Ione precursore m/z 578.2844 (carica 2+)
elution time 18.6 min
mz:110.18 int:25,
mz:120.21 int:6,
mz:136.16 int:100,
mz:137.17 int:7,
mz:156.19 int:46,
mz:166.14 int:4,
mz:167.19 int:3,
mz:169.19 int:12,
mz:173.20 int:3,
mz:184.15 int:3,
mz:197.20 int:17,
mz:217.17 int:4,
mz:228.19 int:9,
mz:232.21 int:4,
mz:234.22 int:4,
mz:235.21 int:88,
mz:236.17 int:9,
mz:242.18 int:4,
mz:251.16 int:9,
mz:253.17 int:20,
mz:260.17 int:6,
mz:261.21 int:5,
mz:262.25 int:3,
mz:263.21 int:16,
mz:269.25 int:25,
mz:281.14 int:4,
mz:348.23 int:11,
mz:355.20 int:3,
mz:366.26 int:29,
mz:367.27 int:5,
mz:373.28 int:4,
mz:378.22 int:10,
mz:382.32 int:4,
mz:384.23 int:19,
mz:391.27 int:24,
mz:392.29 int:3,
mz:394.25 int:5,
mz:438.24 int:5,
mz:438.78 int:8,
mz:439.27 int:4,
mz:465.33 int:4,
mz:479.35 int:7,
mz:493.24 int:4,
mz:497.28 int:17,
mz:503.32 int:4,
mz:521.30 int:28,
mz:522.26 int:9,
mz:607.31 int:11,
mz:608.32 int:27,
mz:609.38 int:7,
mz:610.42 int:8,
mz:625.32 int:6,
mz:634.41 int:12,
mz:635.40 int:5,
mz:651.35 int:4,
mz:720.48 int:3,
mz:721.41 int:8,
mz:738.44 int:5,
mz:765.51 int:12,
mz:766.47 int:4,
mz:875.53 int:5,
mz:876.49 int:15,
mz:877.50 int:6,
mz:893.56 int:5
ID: YVQMIHDLH [99%]
Modifications: none; Molecular formula: C52H78N14O14S; Theoretical neutral mass: 1154.5543 Da; Explained intensity: 49%; Cleavages seen: 7 of 8; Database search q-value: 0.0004; Protein match: Hexamerin 70b (Hex70b, Q6J4Q1); Position in protein: 322-330; Neutral mass: 1154.554 Da; Residues the ladder does not order: Y1-V2
Interpreted peaks: H immonium (110.18), y1 (156.19), a2 (235.21), y2-18 (251.16), b2 (263.21), y2 (269.25), y3-18 (366.26), b3-18 (373.28), y3 (384.23), b3 (391.27), b3 isotope (392.29), y4-18 (503.32), y4 (521.30), y5 (634.41), b5 (635.40), y6 (765.51), y6 isotope (766.47), y7-18 (875.53), y7-17 (876.49), y7-17 isotope (877.50), y7 (893.56)

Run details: This sample is of Apis mellifera origin. The study maps the cell surface proteome (surfaceome) of honey bee hemocytes to catalogue proteins that mediate immune cell interactions. Hemocytes were shaved with trypsin to release surface peptides, which were analysed by shotgun proteomics alongside transcriptomics. Experimental condition: material: hemocytes; extract: cell-surface tryptic shaving peptides. Protein digestion was performed with trypsin. How were the spectra acquired? On Orbitrap Exploris 240, using HCD. Fragment tolerance: 0.5 m/z.